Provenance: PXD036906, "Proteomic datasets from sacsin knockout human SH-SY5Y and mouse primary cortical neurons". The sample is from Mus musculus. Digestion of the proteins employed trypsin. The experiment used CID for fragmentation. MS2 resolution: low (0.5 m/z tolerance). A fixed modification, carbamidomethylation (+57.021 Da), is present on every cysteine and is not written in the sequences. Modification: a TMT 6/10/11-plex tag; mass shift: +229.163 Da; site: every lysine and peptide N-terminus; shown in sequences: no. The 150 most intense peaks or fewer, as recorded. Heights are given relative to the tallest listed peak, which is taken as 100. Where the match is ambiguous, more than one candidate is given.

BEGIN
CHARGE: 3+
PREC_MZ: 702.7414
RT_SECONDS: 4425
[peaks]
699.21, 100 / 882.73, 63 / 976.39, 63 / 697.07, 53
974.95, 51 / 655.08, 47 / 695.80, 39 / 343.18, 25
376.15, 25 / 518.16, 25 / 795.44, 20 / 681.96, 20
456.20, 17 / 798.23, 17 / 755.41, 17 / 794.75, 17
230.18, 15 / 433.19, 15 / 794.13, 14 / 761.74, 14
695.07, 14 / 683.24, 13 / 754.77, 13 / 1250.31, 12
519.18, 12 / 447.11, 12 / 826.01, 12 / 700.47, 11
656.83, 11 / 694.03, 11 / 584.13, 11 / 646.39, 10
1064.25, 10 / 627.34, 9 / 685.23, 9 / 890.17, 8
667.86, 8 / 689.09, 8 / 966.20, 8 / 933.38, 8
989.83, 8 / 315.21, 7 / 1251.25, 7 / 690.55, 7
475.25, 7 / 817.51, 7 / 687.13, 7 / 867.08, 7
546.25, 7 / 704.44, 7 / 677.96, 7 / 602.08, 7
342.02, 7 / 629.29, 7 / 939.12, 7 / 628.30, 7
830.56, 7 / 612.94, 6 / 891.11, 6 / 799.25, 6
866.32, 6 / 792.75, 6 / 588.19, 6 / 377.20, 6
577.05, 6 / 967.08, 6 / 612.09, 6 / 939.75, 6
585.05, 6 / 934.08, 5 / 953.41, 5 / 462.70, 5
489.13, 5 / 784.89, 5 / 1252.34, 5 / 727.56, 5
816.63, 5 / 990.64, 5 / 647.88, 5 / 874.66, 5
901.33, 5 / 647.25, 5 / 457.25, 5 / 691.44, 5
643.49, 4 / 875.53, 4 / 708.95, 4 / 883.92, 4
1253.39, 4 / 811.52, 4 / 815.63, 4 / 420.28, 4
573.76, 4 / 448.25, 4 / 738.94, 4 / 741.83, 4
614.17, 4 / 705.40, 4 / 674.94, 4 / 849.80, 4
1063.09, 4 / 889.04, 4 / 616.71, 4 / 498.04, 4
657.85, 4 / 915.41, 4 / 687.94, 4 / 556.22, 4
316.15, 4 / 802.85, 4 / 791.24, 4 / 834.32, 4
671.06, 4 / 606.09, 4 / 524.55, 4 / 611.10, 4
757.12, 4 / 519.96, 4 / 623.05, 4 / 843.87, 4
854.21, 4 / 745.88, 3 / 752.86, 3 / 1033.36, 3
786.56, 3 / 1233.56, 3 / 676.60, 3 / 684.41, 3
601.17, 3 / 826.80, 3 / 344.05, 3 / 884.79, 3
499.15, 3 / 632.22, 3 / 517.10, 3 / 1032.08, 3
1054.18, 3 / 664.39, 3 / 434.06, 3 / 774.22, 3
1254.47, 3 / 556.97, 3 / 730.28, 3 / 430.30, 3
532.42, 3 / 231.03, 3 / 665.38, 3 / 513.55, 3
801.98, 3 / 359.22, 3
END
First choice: ILQDVPFNRFEAAK 99%
Modified residues: only the fixed ones | Theoretical neutral mass: 2105.2039 Da | Intensity explained: 32% | Backbone bonds with an ion: 10 of 13 | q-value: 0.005 | Protein: Protein zyg-11 homolog B (Zyg11b, Q3UFS0) | Position in protein: 437-450 | Protein's organism: Mus musculus | Order not fixed by the main ion series: P6-F7, N8-R9, F10-E11
Fragment annotation: 699.21 = b4, 882.73 = y13(2+), 655.08 = y9(2+), 343.18 = b1, 376.15 = y1, 518.16 = y3, 456.20 = b2, 798.23 = b5, 794.75 = b11(2+), 794.13 = y5, 761.74 = y11(2+), 447.11 = y2, 826.01 = y12(2+), 656.83 = b9(2+), 584.13 = b3, 1064.25 = y7, 799.25 = b5 13C, 377.20 = y1 13C, 457.25 = b2 13C, 448.25 = y2 13C